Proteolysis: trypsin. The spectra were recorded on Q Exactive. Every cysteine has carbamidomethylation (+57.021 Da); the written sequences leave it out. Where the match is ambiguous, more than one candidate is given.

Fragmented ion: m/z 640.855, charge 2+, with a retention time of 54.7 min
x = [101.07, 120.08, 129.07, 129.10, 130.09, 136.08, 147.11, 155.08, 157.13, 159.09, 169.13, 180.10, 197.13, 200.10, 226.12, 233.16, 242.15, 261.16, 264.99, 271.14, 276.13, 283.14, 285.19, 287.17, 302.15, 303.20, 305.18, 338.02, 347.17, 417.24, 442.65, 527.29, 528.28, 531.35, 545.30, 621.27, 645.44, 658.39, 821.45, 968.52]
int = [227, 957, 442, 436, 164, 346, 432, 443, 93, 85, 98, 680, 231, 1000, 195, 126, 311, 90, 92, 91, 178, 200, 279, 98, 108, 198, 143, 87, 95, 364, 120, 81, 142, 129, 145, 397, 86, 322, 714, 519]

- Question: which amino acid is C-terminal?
  K, that is, lysine.

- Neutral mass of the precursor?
  Neutral mass = 2 × (m/z − 1.00728) = 1279.695 Da.

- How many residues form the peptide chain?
  The peptide has 12 residues.

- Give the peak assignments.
  200.10	b3
120.08	imm(F)
821.45	y7
968.52	y8
129.07	b2
129.10	y1-18
147.11	y1
417.24	y4
136.08	imm(Y)
658.39	y6
242.15	int. LQ
285.19	y3-18
101.07	a2
303.20	y3
130.09	y1-17
545.30	y5
528.28	y5-17
233.16	int. LF-28
271.14	int. NGV
261.16	int. LF

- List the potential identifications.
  {"AGALFYLQNGVK": "secure, 99%"}